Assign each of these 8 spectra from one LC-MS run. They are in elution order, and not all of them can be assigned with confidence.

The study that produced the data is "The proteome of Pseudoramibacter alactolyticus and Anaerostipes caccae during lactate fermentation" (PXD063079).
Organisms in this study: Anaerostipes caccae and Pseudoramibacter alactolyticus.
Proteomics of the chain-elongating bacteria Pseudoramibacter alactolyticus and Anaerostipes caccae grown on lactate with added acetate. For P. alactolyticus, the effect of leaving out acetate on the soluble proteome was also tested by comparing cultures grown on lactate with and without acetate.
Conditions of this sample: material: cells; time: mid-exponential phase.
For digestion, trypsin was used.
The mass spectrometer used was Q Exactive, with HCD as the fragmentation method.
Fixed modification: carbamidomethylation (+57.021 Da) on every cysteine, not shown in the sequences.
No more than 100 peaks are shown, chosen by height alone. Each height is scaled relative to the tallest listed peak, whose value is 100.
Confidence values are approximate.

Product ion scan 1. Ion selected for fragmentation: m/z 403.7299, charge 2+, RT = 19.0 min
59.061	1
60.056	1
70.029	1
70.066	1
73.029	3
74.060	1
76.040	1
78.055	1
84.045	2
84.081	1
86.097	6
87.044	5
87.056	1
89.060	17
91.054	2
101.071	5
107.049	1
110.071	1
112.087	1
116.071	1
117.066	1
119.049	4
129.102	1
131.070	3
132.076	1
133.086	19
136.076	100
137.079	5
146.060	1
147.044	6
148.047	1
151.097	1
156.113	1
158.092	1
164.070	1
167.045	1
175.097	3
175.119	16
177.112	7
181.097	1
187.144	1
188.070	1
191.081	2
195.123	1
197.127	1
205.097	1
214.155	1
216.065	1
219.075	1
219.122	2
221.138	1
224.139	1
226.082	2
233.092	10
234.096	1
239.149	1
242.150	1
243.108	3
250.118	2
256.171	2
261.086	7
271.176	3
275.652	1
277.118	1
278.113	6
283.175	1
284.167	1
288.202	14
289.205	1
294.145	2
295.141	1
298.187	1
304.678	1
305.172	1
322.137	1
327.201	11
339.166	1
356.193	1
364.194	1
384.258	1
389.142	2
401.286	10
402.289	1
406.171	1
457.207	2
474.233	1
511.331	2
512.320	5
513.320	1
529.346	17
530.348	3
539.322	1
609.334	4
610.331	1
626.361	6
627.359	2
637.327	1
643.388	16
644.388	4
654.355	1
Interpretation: no peptide assigned

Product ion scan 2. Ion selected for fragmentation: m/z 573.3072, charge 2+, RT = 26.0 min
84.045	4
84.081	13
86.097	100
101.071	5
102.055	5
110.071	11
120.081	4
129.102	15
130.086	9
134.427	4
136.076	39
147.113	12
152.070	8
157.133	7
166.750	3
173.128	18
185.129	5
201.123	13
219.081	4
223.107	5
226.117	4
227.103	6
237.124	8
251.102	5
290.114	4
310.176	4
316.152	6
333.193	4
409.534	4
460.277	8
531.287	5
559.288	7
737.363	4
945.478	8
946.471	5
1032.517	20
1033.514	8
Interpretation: ISDEQIAELK [probable]
Modifications: none; Precursor error: +2.0 ppm; Bonds covered: 5 of 9; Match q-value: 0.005; Organism: Pseudoramibacter alactolyticus; Residues the ladder does not order: E4-I6, A7-L9
Peak labels: 147.113 = y1; 460.277 = y4; 945.478 = y8; 1032.517 = y9; 201.123 = b2; 316.152 = b3; 129.102 = y1-18; 130.086 = y1-17; 173.128 = a2; 157.133 = IA-28 internal; 185.129 = IA internal; 84.045 = imm. E-18; 84.081 = imm. K-17; 86.097 = imm. L/I; 101.071 = imm. Q; 102.055 = imm. E; 1033.514 = y9 isotope

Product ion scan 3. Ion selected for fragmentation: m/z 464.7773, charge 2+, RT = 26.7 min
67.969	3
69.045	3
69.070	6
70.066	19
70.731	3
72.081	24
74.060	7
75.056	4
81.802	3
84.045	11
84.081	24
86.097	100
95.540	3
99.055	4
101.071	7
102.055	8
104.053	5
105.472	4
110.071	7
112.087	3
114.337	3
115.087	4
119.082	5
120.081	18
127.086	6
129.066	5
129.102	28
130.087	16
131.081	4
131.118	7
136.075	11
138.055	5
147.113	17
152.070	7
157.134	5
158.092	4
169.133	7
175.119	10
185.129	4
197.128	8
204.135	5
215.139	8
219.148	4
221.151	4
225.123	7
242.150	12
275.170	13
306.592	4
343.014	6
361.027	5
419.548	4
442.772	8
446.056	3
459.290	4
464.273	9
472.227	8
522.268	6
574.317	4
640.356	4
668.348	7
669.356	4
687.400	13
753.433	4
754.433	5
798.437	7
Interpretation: IQLDAIAGK [probable]
Modifications: none; Precursor error: +1.2 ppm; Bonds covered: 6 of 8; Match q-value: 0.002; Organism: Pseudoramibacter alactolyticus; Residues the ladder does not order: I1-Q2, A5-I6
Peak labels: 147.113 = y1; 204.135 = y2; 275.170 = y3; 459.290 = y5; 574.317 = y6; 687.400 = y7; 242.150 = b2; 129.102 = y1-18; 130.087 = y1-17; 798.437 = y8-17; 225.123 = b2-17; 84.045 = imm. Q-17; 84.081 = imm. K-17; 86.097 = imm. L/I; 101.071 = imm. Q

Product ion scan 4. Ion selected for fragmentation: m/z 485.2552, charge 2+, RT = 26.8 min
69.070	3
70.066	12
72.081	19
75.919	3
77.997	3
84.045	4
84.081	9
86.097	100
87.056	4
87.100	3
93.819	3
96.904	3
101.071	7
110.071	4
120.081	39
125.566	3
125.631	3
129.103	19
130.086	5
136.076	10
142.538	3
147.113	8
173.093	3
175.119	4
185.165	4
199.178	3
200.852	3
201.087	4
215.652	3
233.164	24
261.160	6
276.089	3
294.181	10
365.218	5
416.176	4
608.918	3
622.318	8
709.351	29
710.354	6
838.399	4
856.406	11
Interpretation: IFSGAEAFK [probable]
Modifications: none; Precursor error: -0.9 ppm; Bonds covered: 5 of 8; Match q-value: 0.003; Organism: Pseudoramibacter alactolyticus; Residues the ladder does not order: I1-F2, G4-E6
Peak labels: 147.113 = y1; 294.181 = y2; 365.218 = y3; 622.318 = y6; 709.351 = y7; 261.160 = b2; 129.103 = y1-18; 130.086 = y1-17; 233.164 = a2; 173.093 = AE-28 internal; 201.087 = AE internal; 84.045 = imm. E-18; 84.081 = imm. K-17; 86.097 = imm. L/I; 120.081 = imm. F; 87.100 = imm. L/I isotope; 710.354 = y7 isotope

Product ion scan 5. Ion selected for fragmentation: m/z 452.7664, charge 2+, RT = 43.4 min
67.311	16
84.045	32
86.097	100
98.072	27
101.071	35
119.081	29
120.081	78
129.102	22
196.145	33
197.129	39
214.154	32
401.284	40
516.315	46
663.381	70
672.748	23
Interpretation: QLFDILR [likely]
Peak labels: 401.284 = y3; 516.315 = y4; 663.381 = y5; 101.071 = a1; 214.154 = a2; 84.045 = imm. Q-17; 86.097 = imm. L/I; 120.081 = imm. F

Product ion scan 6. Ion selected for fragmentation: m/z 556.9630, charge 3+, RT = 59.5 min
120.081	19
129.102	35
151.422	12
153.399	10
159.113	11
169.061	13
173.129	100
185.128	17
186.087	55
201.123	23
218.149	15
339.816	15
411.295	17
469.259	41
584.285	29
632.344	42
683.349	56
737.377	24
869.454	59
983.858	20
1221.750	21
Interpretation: GKDLAFPASVVDFFR [probable]
Modifications: none; Precursor error: +0.0 ppm; Bonds covered: 5 of 14; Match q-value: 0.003; Organism: Pseudoramibacter alactolyticus; Residues the ladder does not order: G1-F6, P7-A8, S9-V10, F13-R15
Peak labels: 469.259 = y3; 584.285 = y4; 683.349 = y5; 869.454 = y7; 632.344 = b6; 120.081 = imm. F

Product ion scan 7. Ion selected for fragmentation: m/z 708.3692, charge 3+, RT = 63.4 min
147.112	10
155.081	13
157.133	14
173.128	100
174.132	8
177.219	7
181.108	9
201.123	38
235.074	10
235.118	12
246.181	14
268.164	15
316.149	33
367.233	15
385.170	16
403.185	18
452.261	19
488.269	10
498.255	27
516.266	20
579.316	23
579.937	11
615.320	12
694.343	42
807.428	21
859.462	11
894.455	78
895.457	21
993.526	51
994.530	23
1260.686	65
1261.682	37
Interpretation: SISDLISM[Oxidation]PGLVSLDFADVK [confident]
Modifications: oxidation on M8; Precursor error: -0.5 ppm; Bonds covered: 12 of 19; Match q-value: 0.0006; Organism: Pseudoramibacter alactolyticus; Residues the ladder does not order: S1-I2, S3-D4, I6-M8, P9-L11, F16-A17
Peak labels: 147.112 = y1; 246.181 = y2; 181.108 = y3^2; 579.316 = y5; 694.343 = y6; 807.428 = y7; 894.455 = y8; 993.526 = y9; 1260.686 = y12; 201.123 = b2; 403.185 = b4; 516.266 = b5; 488.269 = y9-18^2; 385.170 = b4-18; 498.255 = b5-18; 173.128 = a2; 155.081 = PG internal; 235.074 = SM[Oxidation] internal; 268.164 = PGL internal; 316.149 = ISD internal; 367.233 = PGLV internal; 174.132 = a2 isotope; 895.457 = y8 isotope; 994.530 = y9 isotope; 1261.682 = y12 isotope

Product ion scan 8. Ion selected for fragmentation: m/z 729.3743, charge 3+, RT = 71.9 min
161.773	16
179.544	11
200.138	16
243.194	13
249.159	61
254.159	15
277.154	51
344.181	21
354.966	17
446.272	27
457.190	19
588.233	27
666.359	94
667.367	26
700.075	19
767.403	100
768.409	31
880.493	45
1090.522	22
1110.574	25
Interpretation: LYLPTEEMVTEITGYIGTR [probable]
Modifications: none; Precursor error: +1.6 ppm; Bonds covered: 6 of 18; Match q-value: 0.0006; Organism: Pseudoramibacter alactolyticus; Residues the ladder does not order: L1-Y2, L3-V9, T10-E11, G14-Y15, I16-R19
Peak labels: 446.272 = y4; 666.359 = y6; 767.403 = y7; 880.493 = y8; 1110.574 = y10; 277.154 = b2; 249.159 = a2; 344.181 = TEI internal; 457.190 = PTEE internal; 588.233 = PTEEM internal; 667.367 = y6 isotope; 768.409 = y7 isotope